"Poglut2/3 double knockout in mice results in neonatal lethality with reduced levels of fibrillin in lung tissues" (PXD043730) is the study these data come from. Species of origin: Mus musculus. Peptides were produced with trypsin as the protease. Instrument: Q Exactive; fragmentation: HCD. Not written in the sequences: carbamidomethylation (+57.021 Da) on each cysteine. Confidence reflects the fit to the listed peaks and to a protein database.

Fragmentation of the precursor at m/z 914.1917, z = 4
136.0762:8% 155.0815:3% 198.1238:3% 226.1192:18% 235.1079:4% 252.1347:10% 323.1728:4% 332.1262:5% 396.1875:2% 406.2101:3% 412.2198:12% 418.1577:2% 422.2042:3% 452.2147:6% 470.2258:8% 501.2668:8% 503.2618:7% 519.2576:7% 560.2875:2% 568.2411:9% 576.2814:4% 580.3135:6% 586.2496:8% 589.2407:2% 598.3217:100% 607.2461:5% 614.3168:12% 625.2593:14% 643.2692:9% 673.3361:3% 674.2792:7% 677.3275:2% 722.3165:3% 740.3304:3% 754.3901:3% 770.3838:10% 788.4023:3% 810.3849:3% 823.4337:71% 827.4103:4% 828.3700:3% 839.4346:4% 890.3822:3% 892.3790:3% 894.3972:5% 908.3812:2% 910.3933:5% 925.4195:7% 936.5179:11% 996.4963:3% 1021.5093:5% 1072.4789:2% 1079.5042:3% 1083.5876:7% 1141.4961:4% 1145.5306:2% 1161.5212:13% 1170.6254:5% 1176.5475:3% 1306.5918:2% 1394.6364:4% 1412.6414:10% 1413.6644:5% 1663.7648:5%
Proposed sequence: TGDSGPAGPP[Oxidation]GPPGPPGPPGPPSGGYDFSFLPQPPQEK [doubtful, 30%] / TGDSGPAGPPGPP[Oxidation]GPPGPPGPPSGGYDFSFLPQPPQEK [doubtful, 5%]
The site of the modification is ambiguous.
Ion assignments for the first candidate:
- Y immonium, 136.0762
- int GP, 155.0815
- int PQ-CO, 198.1238
- int PQ, 226.1192
- int FS, 235.1079
- int GPP, 252.1347
- int PQP, 323.1728
- int PPSGG, 396.1875
- int PGPPG, 406.2101
- y7++, 412.2198
- b5, 418.1577
- int P[Oxidation]GPPG, 422.2042
- int PPQE, 452.2147
- y4, 501.2668
- int PPGPPG, 503.2618
- int PP[Oxidation]GPPG, 519.2576
- b7-H2O, 568.2411
- y5-H2O, 580.3135
- b7, 586.2496
- y5, 598.3217
- b8-H2O, 625.2593
- b8, 643.2692
- int PQPPQE, 677.3275
- b9-H2O, 722.3165
- b9, 740.3304
- y7, 823.4337
- b11-H2O, 892.3790
- b11, 910.3933
- y8, 936.5179
- y9, 1083.5876
- b14, 1161.5212
- y10, 1170.6254
- b17-H2O, 1394.6364
- b17, 1412.6414
- b20, 1663.7648